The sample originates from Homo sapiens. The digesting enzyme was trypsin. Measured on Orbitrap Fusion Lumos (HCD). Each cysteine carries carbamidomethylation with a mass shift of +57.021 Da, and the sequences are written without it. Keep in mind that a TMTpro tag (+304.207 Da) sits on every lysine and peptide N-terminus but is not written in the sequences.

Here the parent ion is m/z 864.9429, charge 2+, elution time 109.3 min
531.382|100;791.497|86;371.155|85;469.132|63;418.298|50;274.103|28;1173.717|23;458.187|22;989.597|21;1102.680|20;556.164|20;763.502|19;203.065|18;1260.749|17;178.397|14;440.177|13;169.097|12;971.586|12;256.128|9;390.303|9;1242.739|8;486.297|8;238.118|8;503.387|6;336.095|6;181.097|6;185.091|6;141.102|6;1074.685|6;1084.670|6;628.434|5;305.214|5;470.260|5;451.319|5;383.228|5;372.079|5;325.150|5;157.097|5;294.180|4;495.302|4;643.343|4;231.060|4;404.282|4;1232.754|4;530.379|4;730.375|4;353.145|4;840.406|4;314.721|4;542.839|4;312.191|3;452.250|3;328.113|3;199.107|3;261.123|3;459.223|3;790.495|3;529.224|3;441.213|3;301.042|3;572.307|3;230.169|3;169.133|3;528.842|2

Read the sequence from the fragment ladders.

Since the precursor at m/z 864.9429 has charge 2+, its neutral mass is 1727.871 Da.

The y ions, taken from the C-terminus, build up from water plus a proton (19.018):
y ion 301.042: +282.024 = residues left unassigned
y ion 372.079: +71.037 = A
y ion 469.132: +97.053 = P
y ion 556.164: +87.032 = S
Last y -> MH+ (whole peptide): 1172.71 = residues left unassigned

b series, read from the N-terminus, beginning at a proton (1.007):
b1 418.298: +417.291 = L/I with the terminal +304.21
b2 531.382: +113.084 = L/I
b3 628.434: +97.052 = P
b4 791.497: +163.063 = Y
b6 989.597: +198.100 = a gap, perhaps P + T
b7 1102.680: +113.083 = L/I
b8 1173.717: +71.037 = A
b9 1260.749: +87.032 = S

That gives LLPY[198.100]LASPA[282.024]; these steps do not settle the rest. Each L may be isoleucine.

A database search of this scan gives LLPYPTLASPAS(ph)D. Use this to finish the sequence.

198.100: PT, 198.100 by calculation
282.024: S(ph)D, 282.025 by calculation
Calculated mass 1727.871 Da; observed 1727.871 Da.

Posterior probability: 99%
Fragment matches:
m/z 301.042: y2
m/z 372.079: y3
m/z 469.132: y4
m/z 556.164: y5
m/z 418.298: b1
m/z 531.382: b2
m/z 628.434: b3
m/z 791.497: b4
m/z 989.597: b6
m/z 1102.680: b7
m/z 1173.717: b8
m/z 1260.749: b9
m/z 203.065: y2-98
m/z 274.103: y3-98
m/z 371.155: y4-98
m/z 458.187: y5-98
m/z 529.224: y6-98
m/z 840.406: y9-98
m/z 971.586: b6-18
m/z 1084.670: b7-18
m/z 1242.739: b9-18
m/z 390.303: a1
m/z 503.387: a2
m/z 763.502: a4
m/z 1074.685: a7
m/z 1232.754: a9
m/z 141.102: int PA-28
m/z 157.097: int SP-28
m/z 169.097: int PA
m/z 181.097: int PT-18
m/z 185.091: int SP
m/z 199.107: int PT
m/z 238.118: int ASP-18
m/z 256.128: int ASP
m/z 261.123: int PY
m/z 294.180: int PTL-18
m/z 312.191: int PTL
m/z 336.095: int PAS(ph)
m/z 383.228: int PTLA
m/z 459.223: int PYPT
m/z 470.260: int PTLAS
m/z 572.307: int PYPTL
m/z 643.343: int PYPTLA
m/z 305.214: cleaved tag